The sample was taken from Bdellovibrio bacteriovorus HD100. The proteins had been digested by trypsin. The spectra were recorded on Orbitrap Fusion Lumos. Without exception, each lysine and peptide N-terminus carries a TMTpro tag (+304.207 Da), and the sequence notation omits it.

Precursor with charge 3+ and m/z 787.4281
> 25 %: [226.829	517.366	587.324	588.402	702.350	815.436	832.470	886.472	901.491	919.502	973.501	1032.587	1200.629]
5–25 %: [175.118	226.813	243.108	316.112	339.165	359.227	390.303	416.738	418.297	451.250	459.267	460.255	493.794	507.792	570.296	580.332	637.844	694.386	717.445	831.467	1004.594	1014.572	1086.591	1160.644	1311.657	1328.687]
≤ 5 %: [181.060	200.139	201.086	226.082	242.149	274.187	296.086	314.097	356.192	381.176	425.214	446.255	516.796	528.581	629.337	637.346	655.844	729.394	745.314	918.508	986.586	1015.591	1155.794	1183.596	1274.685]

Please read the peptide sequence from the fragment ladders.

The precursor has m/z 787.4281 and charge 3+, which gives a neutral mass of 2359.262 Da.

The y ions, taken from the C-terminus, build up from water plus a proton (19.018):
y1 175.118: +156.100 = R
y2 274.187: +99.069 = V
y4 459.267: +185.080 = a gap consistent with A + N, or G + Q
y5 587.324: +128.057 = Q
y6 702.350: +115.026 = D
y7 815.436: +113.086 = L/I
y8 886.472: +71.036 = A
y9 973.501: +87.029 = S
y10 1086.591: +113.090 = L/I
y11 1200.629: +114.038 = N
y12 1328.687: +128.058 = Q
Last y -> MH+ (whole peptide): 1031.58 = a gap of unknown composition

Take a proton (1.007) as the start and read the b series from the N-terminus:
b1 418.297: +417.290 = L/I with the terminal +304.21
b2 517.366: +99.069 = V
b3 588.402: +71.036 = A
b4 717.445: +129.043 = E
b5 832.470: +115.025 = D
b6 919.502: +87.032 = S
b7 1032.587: +113.085 = L/I
b8 1160.644: +128.057 = Q
b9 1274.685: +114.041 = N

From these steps alone: LVAEDSLQNLSALDQ{185.080}VR. L stands for leucine or isoleucine, which have the same mass.

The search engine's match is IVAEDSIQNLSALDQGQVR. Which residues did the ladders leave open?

185.080 Da is GQ, whose residues add up to 185.080.
Peptide mass: 2359.267 Da (calculated).

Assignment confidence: almost certain, 99%
Interpreted peaks:
y1: 175.118
internal AE: 201.086
internal IQ: 242.149
internal QN: 243.108
y2: 274.187
internal AED: 316.112
internal IQN: 356.192
a1: 390.303
b1: 418.297
y4: 459.267
b2: 517.366
y5-17: 570.296
y5: 587.324
b3: 588.402
y12-18(2+): 655.844
y6: 702.350
b4: 717.445
y7: 815.436
b5: 832.470
y8: 886.472
b6-18: 901.491
b6: 919.502
y9: 973.501
a7: 1004.594
b7-18: 1014.572
b7: 1032.587
y10: 1086.591
b8: 1160.644
y11-17: 1183.596
y11: 1200.629
b9: 1274.685
y12-17: 1311.657
y12: 1328.687